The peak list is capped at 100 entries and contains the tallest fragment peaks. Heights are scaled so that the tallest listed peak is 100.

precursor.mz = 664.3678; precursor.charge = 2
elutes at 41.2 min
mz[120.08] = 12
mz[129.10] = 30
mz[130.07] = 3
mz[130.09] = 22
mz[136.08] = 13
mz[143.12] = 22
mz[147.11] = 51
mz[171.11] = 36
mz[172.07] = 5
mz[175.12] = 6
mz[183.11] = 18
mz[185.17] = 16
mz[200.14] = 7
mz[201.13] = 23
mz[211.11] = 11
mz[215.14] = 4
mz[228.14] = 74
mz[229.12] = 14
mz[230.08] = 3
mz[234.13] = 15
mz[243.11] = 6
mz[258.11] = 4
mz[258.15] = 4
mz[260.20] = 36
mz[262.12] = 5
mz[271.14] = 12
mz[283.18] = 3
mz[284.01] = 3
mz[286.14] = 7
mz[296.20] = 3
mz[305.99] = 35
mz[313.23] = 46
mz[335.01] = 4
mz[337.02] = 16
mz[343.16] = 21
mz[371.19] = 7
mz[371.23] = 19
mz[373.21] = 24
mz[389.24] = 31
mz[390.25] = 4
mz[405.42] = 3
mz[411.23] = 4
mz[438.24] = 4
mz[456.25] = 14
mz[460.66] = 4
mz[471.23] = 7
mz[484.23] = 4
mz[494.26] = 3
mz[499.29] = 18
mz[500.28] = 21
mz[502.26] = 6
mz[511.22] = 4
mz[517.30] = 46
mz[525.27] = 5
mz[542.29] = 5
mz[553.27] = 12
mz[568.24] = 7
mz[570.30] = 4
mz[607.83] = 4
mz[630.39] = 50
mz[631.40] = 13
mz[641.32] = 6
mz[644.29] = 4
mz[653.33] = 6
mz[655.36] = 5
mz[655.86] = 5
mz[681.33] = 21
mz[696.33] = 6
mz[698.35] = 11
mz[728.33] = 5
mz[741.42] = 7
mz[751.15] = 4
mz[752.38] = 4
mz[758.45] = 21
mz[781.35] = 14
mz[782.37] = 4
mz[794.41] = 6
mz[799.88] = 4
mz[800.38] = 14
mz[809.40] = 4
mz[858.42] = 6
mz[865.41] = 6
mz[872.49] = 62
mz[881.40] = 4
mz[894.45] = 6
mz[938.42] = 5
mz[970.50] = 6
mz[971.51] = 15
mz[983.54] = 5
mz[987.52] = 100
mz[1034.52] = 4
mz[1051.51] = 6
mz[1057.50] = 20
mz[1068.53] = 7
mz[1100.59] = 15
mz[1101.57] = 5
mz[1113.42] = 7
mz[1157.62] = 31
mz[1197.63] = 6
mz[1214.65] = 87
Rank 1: IGGLDNQIQEIK [0.99]
Modified residues: none | Elemental formula: C57H98N16O20 | Monoisotopic mass: 1326.7143 Da | Bonds covered: 11 of 11 | Protein match: 26S proteasome regulatory subunit 4 (PSMC1, P62191) | Species: Homo sapiens | Observed mass: 1326.721 Da | Residues whose order the peaks leave open: none
Ion assignments:
y8: 987.52
y11: 1214.65
b3: 228.14
y7: 872.49
y1: 147.11
y5: 630.39
y4: 517.30
y2: 260.20
b2: 171.11
y10: 1157.62
y3: 389.24
y1-H2O: 129.10
int LD-CO: 201.13
y1-NH3: 130.09
a2: 143.12
int LDN: 343.16
y4-NH3: 500.28
y6: 758.45
b7-NH3: 681.33
y3-H2O: 371.23
y4-H2O: 499.29
y9: 1100.59
b5: 456.25
int LD: 229.12
b6-NH3: 553.27
b7: 698.35
a3: 200.14
y6-NH3: 741.42
int LDNQ: 471.23
b10: 1068.53
int GLD: 286.14
y11-NH3: 1197.63
y8-NH3: 970.50
b8-NH3: 794.41
int NQ: 243.11
b10-NH3: 1051.51
precursor-NH3++: 655.86
y9-NH3++: 542.29
precursor-H2O++: 655.36
int QE: 258.11
y11++: 607.83
b6: 570.30
b5-H2O: 438.24
y8++: 494.26
int DN: 230.08

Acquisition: Sampled organism(s): Homo sapiens. Fragmentation: HCD.